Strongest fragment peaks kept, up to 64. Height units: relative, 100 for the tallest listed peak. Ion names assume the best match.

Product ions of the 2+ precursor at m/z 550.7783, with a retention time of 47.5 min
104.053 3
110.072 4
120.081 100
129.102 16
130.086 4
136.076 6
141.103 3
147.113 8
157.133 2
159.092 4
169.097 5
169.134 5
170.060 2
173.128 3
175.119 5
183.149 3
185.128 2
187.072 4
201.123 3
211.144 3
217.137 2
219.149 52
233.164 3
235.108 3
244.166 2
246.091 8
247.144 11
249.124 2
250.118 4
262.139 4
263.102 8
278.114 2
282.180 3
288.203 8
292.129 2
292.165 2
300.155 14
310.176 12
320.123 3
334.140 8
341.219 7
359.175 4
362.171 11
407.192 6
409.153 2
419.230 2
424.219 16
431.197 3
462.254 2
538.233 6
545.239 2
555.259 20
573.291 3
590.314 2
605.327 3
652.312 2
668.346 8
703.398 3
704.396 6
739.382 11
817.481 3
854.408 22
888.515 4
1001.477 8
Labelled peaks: 147.113: y1 | 310.176: y2 | 424.219: y3 | 555.259: y4 | 668.346: y5 | 739.382: y6 | 854.408: y7 | 1001.477: y8 | 247.144: b2 | 362.171: b3 | 129.102: y1-H2O | 130.086: y1-NH3 | 292.165: y2-H2O | 407.192: y3-NH3 | 538.233: y4-NH3 | 219.149: a2 | 157.133: int. AI-CO | 185.128: int. AI | 187.072: int. DA | 235.108: int. FD-CO | 246.091: int. MN | 250.118: int. NY-CO | 263.102: int. FD | 278.114: int. NY | 300.155: int. DAI | 334.140: int. FDA | 359.175: int. IMN | 409.153: int. MNY | 431.197: int. DAIM | 104.053: Imm-M | 120.081: Imm-F | 136.076: Imm-Y
ID: VFDAIMNYK
Confidence in the match: confident
Molecular formula: C51H77N11O14S; Precursor error: +4.4 ppm; Intensity explained: 78%; Bond coverage: 8 of 8; Source protein: Eukaryotic translation elongation factor 2 (eEF2, P13060); Organism: Drosophila melanogaster; Order not fixed by the main ion series: none

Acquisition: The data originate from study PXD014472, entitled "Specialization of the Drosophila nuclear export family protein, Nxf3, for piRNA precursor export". Sample from Drosophila melanogaster. Sample details: strain: w1118; material: ovary; genotype: wild type (control); time: 3-5 days old; treatment: Nxf3 immunoprecipitation; extract: anti-Nxf3 immunoprecipitate, on-bead trypsin digest. Digestion enzyme: trypsin. Tandem mass spectra were obtained on Q Exactive HF by means of HCD fragmentation.